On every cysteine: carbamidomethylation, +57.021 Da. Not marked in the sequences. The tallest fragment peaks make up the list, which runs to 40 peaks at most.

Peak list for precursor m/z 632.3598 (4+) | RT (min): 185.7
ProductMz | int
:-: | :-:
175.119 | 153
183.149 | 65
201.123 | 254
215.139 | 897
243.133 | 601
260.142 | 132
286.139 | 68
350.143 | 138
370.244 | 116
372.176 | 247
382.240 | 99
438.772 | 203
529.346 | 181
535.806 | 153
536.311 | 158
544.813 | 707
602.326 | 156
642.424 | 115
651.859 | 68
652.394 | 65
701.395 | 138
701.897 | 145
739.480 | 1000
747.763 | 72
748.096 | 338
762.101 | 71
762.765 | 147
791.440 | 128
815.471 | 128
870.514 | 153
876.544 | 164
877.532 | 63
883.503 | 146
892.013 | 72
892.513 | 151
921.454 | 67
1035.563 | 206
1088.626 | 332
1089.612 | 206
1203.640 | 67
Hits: {"[Carbamyl]-LEELMKPLKVVDPDHPLAALVR": "95%"}
Modified residues: carbamylation on the N-terminus
Theoretical neutral mass: 2525.4040 Da
Taxon: Homo sapiens
Residues the ladder does not order: L1-E2, E3-K6, P7-K9, P13-D14, A18-V21
Peak labels: 739.480 -> y7, 215.139 -> int(EL-CO), 544.813 -> y10 2+, 243.133 -> int(EL), 1088.626 -> y10, 372.176 -> int(EEL), 438.772 -> y8 2+, 529.346 -> y5, 876.544 -> y8, 536.311 -> y10-H2O 2+ 13C, 602.326 -> y11 2+, 870.514 -> y16 2+, 175.119 -> y1, 535.806 -> y10-H2O 2+, 701.897 -> y13 2+ 13C, 350.143 -> int(PDH), 701.395 -> y13 2+, 260.142 -> int(MK), 370.244 -> y7 2+, 642.424 -> y6, 747.763 -> y20 3+, 651.859 -> y12 2+, 286.139 -> b2, 1203.640 -> y11

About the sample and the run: Biological source: Homo sapiens. Experimental condition: strain: LoVo. Proteins were subjected to digestion with trypsin. The spectra were recorded with HCD fragmentation.